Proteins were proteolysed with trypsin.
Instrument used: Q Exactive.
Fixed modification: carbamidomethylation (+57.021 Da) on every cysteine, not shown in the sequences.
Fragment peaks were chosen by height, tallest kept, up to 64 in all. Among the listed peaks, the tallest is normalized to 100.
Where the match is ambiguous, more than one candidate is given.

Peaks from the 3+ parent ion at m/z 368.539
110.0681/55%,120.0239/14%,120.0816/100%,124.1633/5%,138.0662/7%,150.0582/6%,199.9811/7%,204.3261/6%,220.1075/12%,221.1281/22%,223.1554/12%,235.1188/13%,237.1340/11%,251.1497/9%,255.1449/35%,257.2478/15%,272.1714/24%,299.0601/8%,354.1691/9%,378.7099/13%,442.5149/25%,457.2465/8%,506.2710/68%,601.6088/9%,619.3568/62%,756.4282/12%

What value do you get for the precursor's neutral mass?
In daltons, 1102.595, from (m/z − 1.00728) × 3.

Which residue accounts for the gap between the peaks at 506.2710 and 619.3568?
Between the peaks lies a gap of 113.0858, matching leucine or isoleucine (L/I), for which the residue mass is 113.0841.

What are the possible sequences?
TFVHISFPR
Estimated confidence: 0.99
Alternatives: -

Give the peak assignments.
272.1714 y2 +PR | 506.2710 y4 +SF | 619.3568 y5 +I | 378.7099 y6(2+) +H | 255.1449 y2-NH3 | 221.1281 a2 | 223.1554 internal HI-CO | 237.1340 internal VH | 251.1497 internal HI | 120.0816 imm(F)

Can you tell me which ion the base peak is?
m/z 120.0816 corresponds to imm(F), i.e. the immonium ion of phenylalanine.